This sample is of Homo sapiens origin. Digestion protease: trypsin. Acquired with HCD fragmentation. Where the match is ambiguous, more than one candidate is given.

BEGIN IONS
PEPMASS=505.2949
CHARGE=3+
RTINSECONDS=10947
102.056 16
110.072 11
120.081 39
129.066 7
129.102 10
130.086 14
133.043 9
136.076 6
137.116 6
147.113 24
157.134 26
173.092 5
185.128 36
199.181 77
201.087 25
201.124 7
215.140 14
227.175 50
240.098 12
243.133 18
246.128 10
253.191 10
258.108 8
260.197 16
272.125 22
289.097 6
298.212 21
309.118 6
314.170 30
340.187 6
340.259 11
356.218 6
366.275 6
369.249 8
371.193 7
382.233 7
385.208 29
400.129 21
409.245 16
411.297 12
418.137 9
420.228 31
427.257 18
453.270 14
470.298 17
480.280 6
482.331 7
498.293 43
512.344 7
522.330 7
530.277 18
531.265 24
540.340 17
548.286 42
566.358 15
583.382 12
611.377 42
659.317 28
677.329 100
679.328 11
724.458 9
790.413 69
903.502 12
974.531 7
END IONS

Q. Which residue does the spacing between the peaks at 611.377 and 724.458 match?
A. Here the gap is 113.081, a match for leucine or isoleucine (L/I) with its residue mass of 113.084.

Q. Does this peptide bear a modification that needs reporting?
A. Yes, it is modified: carbamidomethylation on C11.

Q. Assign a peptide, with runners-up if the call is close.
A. LLLAEALLEQC(cam)LK [confident, 99%]

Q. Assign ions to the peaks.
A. 147.11 (y1 +K), 260.20 (y2 +L), 420.23 (y3 +C(cam)), 548.29 (y4 +Q), 677.33 (y5 +E), 790.41 (y6 +L), 903.50 (y7 +L), 974.53 (y8 +A), 227.18 (b2 +LL), 340.26 (b3 +L), 411.30 (b4 +A), 540.34 (b5 +E), 611.38 (b6 +A), 724.46 (b7 +L), 129.10 (y1-H2O), 130.09 (y1-NH3), 530.28 (y4-H2O), 531.27 (y4-NH3), 659.32 (y5-H2O), 522.33 (b5-H2O), 199.18 (a2), 512.34 (a5), 583.38 (a6), 157.13 (int(LA-CO)), 173.09 (int(AE-CO)), 185.13 (int(LA)), 201.09 (int(AE)), 215.14 (int(LE-CO)), 240.10 (int(EQ-H2O)), 243.13 (int(LE)), 258.11 (int(EQ)), 272.13 (int(AEA)), 289.10 (int(QC(cam))), 298.21 (int(LLA)), 314.17 (int(LAE)), 356.22 (int(LLE)), 371.19 (int(LEQ)), 385.21 (int(LAEA)), 400.13 (int(EQC(cam)-H2O)), 418.14 (int(EQC(cam))), 427.26 (int(LLAE)), 102.06 (immonium E), 133.04 (immonium C(cam))

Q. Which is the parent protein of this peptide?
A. Tetratricopeptide repeat protein 7A (TTC7A, Q9ULT0), residues 67 to 79.

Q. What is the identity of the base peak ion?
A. The signal at m/z 677.329 is annotated y5: the last 5 residues (EQCLK), charge 1+.

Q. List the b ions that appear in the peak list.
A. b2, b3, b4, b5, b6 and b7.

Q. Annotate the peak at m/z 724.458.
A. m/z 724.458 is identified as b7, representing the first 7 residues (LLLAEAL), charge 1+.